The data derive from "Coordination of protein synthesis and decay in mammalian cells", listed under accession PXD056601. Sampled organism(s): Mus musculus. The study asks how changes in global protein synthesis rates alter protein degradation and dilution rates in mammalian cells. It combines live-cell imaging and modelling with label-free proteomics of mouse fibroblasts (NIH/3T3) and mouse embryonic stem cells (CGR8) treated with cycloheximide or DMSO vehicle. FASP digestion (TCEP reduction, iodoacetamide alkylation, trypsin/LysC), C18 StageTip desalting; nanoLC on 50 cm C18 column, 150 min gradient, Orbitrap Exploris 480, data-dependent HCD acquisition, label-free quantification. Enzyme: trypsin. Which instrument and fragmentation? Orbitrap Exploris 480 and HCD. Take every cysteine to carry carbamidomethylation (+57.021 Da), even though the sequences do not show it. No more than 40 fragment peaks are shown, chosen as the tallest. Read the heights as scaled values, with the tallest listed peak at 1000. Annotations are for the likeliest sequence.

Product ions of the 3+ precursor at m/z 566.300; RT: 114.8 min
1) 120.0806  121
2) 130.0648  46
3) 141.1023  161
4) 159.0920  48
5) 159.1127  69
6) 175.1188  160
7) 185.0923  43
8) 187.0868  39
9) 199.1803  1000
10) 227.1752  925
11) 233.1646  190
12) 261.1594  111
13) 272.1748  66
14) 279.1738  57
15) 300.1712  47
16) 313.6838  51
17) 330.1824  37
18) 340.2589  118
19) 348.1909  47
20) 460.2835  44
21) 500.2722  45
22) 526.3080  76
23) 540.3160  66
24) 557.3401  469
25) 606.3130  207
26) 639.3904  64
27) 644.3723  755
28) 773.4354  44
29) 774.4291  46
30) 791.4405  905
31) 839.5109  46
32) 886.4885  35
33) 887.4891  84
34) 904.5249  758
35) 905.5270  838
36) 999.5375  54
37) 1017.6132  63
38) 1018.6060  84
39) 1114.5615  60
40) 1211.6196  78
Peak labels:
ion	m/z
Imm-W	159.09
y1	175.12
a2	272.17
b2	300.17
y8^2+	500.27
y4	526.31
y10^2+	606.31
y5	639.39
y7	839.51
y8	999.54
y9	1114.56
y10	1211.62
Proposed sequence: LWSVPDCSLLHTLR, fairly confident
Calculated mass: 1695.8767 Da | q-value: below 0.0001 | Protein: U4/U6 small nuclear ribonucleoprotein Prp4 (Prpf4, Q9DAW6) | Location: 256-269 | Taxon: Mus musculus | Stretches of unproven order: L1-W2, S3-V4, S8-L9, H11-L13